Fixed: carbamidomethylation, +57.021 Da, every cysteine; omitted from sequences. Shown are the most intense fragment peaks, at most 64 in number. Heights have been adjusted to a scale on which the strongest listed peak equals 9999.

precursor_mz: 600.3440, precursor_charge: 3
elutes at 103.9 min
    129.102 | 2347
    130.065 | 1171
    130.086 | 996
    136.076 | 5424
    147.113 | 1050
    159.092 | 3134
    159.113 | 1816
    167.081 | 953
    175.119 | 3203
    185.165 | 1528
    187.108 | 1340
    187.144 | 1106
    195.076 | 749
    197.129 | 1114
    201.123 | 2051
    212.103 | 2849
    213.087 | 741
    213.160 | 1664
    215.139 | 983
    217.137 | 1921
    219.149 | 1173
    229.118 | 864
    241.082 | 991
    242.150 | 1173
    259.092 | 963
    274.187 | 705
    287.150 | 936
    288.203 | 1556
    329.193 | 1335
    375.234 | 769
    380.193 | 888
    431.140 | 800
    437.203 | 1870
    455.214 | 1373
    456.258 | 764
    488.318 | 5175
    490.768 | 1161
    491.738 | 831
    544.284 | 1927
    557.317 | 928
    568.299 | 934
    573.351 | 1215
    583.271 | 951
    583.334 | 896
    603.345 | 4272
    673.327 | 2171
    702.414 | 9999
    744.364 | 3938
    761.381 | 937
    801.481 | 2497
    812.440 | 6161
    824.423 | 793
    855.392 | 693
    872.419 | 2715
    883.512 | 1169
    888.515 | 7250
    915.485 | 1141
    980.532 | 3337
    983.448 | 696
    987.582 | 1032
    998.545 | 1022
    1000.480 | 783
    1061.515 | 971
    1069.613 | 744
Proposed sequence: FRVPTPNVSVVDLTVR, secure, 99%
Modifications: none
Chemical formula: C81H135N23O23
Monoisotopic mass: 1798.0101 Da
Observed mass: 1798.010 Da
Residues whose order the peaks leave open: F1-N7
Identified fragments:
    129.102 | 2347 (?)
    130.065 | 1171 (?)
    130.086 | 996 (?)
    136.076 | 5424 (?)
    147.113 | 1050 (?)
    159.092 | 3134 (?)
    159.113 | 1816 (internal VS-CO)
    167.081 | 953 (?)
    175.119 | 3203 (y1)
    185.165 | 1528 (?)
    187.108 | 1340 (internal VS)
    187.144 | 1106 (internal LT-CO)
    195.076 | 749 (?)
    197.129 | 1114 (internal VP)
    201.123 | 2051 (internal TV)
    212.103 | 2849 (internal PN)
    213.087 | 741 (?)
    213.160 | 1664 (?)
    215.139 | 983 (internal LT)
    217.137 | 1921 (?)
    219.149 | 1173 (?)
    229.118 | 864 (internal DL)
    241.082 | 991 (?)
    242.150 | 1173 (?)
    259.092 | 963 (?)
    274.187 | 705 (y2)
    287.150 | 936 (b2-NH3)
    288.203 | 1556 (?)
    329.193 | 1335 (?)
    375.234 | 769 (y3)
    380.193 | 888 (?)
    431.140 | 800 (?)
    437.203 | 1870 (?)
    455.214 | 1373 (?)
    456.258 | 764 (b8(2+))
    488.318 | 5175 (y4)
    490.768 | 1161 (b9-H2O(2+))
    491.738 | 831 (?)
    544.284 | 1927 (?)
    557.317 | 928 (?)
    568.299 | 934 (?)
    573.351 | 1215 (?)
    583.271 | 951 (?)
    583.334 | 896 (b5-H2O)
    603.345 | 4272 (y5)
    673.327 | 2171 (?)
    702.414 | 9999 (y6)
    744.364 | 3938 (?)
    761.381 | 937 (?)
    801.481 | 2497 (y7)
    812.440 | 6161 (b7)
    824.423 | 793 (?)
    855.392 | 693 (?)
    872.419 | 2715 (?)
    883.512 | 1169 (?)
    888.515 | 7250 (y8)
    915.485 | 1141 (?)
    980.532 | 3337 (b9-H2O)
    983.448 | 696 (?)
    987.582 | 1032 (y9)
    998.545 | 1022 (b9)
    1000.480 | 783 (?)
    1061.515 | 971 (?)
    1069.613 | 744 (?)

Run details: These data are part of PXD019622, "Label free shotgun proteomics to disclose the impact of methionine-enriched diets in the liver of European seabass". Origin (species): Dicentrarchus labrax. European seabass juveniles were fed plant-based diets with four dietary methionine levels (0.77%, 1%, 1.36% and 1.66% w/w; 1% is the reference diet) for 85 days in triplicate tanks. Liver proteomes of three fish per tank (nine per diet) were compared by label-free shotgun proteomics to assess the hepatic response to methionine supplementation. Sample conditions: material: liver; time: 85 days of feeding. Cleaved with trypsin. Acquisition instrument: Q Exactive.